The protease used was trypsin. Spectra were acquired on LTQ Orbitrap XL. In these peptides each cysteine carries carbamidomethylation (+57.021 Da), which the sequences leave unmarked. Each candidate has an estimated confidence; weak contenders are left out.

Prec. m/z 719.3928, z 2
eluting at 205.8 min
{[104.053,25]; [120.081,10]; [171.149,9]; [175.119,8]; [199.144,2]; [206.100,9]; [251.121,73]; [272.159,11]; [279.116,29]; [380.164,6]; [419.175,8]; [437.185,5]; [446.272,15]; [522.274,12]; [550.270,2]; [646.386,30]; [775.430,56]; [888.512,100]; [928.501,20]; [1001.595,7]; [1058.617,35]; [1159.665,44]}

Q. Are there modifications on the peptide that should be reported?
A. No, none.

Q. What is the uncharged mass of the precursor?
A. 1436.771 Da, obtained as 2 × (m/z − 1.00728).

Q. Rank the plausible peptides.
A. MFTGIIESIGTIR
Probability correct: 0.99

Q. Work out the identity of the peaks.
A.
y_1 175.119
y_4 446.272
y_6 646.386
y_7 775.430
y_8 888.512
y_9 1001.595
y_10 1058.617
y_11 1159.665
b_2 279.116
b_3 380.164
b_4 437.185
b_5 550.270
b_4-H2O 419.175
a_2 251.121
a_5 522.274
internal TGI 272.159
M immonium 104.053
F immonium 120.081